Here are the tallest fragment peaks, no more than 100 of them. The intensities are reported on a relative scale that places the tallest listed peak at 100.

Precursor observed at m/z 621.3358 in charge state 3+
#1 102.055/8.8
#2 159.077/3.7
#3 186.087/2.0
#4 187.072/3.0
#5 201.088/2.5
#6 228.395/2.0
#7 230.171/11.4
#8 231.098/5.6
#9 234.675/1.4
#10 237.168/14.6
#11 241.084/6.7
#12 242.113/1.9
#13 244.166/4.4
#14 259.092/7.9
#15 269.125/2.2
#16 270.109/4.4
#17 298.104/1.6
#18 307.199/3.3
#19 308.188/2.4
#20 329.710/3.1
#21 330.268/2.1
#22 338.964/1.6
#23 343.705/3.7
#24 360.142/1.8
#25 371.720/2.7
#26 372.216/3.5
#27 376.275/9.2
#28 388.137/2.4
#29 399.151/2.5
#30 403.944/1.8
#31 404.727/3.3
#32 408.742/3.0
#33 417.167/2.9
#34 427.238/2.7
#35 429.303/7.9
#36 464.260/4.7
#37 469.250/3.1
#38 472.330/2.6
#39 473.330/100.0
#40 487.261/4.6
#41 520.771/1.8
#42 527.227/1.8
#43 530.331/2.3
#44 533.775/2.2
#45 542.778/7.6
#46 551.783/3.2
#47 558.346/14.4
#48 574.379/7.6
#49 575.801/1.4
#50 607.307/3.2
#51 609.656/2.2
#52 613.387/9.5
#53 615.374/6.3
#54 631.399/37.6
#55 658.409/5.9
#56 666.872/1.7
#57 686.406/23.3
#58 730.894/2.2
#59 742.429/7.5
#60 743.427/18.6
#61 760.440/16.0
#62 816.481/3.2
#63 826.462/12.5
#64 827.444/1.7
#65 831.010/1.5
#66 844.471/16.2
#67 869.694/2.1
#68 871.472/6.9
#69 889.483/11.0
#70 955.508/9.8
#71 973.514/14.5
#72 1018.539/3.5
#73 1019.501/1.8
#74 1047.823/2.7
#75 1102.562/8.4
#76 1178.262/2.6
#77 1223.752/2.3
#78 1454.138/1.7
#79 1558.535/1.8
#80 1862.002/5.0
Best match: K[TMT6plex]AEGAGTEEEGTPK[TMT6plex]
Certainty: 95%
Runners-up: none in contention
Chemical formula: C73[13C]8H134N18[15N]2O29
Calculated mass: 1860.9835 Da
Error: +1.1 ppm
Bond coverage: 12 of 13
Protein match: Brain acid soluble protein 1 (Basp1, Q91XV3)
Protein positions: 25-38
Precursor neutral mass: 1860.986 Da
Residues whose order the peaks leave open: K1-A2
Peak identities: 102.055: immonium E, 159.077: int(GT), 186.087: int(GAG), 187.072: int(EG), 201.088: int(AE), 230.171: tag ion, 231.098: int(TE), 237.168: y2++, 241.084: int(EE-H2O), 259.092: int(EE), 307.199: y4-H2O++, 308.188: b4++, 330.268: a1, 343.705: b5++, 360.142: int(TEE), 371.720: y5-H2O++, 372.216: b6++, 376.275: y1, 388.137: int(EEE), 429.303: b2, 473.330: y2, 487.261: b8++, 542.778: b9-H2O++, 551.783: b9++, 558.346: b3, 574.379: y3, 613.387: y4-H2O, 615.374: b4, 631.399: y4, 658.409: a5, 686.406: b5, 742.429: y5-H2O, 743.427: b6, 760.440: y5, 816.481: a7, 826.462: b7-H2O, 827.444: b7-NH3, 844.471: b7, 871.472: y6-H2O, 889.483: y6, 955.508: b8-H2O, 973.514: b8, 1102.562: b9, 1862.002: parent

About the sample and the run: The sample was taken from Mus musculus. Experimental condition: material: brain myelin; mixed conditions: wild type and FA2H knockout at 6, 13 and 17 months. enzyme=trypsin. Run on LTQ Orbitrap Velos. Peaks come from MaxQuant's processed lists, in which most multiply charged fragments are given as 1+.